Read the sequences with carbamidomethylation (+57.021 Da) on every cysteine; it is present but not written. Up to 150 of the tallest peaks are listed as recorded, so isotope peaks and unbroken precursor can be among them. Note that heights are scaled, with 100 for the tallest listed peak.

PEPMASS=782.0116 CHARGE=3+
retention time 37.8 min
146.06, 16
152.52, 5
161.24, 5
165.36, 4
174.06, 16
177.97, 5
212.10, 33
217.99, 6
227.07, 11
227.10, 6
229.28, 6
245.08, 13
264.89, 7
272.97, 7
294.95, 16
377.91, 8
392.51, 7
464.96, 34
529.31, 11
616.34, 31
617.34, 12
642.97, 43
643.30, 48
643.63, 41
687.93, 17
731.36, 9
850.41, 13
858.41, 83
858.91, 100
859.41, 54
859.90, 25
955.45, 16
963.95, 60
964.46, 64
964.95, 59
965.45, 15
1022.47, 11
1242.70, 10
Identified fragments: y4 at 529.31 | y5 at 616.34 | y14²⁺ at 858.41 | y16²⁺ at 963.95 | y16³⁺ at 642.97 | b1 at 174.06 | a1 at 146.06 | y5 iso1 at 617.34 | y16³⁺ iso1 at 643.30 | y16³⁺ iso2 at 643.63 | y14²⁺ iso1 at 858.91 | y14²⁺ iso2 at 859.41 | y16²⁺ iso1 at 964.46
Plausible peptides:
1) [Acetyl]-MEDPNPEENMKQQDSPKER: fairly confident, 90%
Mods: acetylation on the N-terminus
Elemental formula: C94H150N28O38S2
Calculated monoisotopic mass: 2343.0107 Da
Backbone bonds with an ion: 5 of 18
Source protein: Zinc finger protein 576 (ZNF576, Q9H609)
Species: Homo sapiens

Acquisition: Organism: Homo sapiens. The digesting enzyme was trypsin. The spectra were recorded with HCD fragmentation.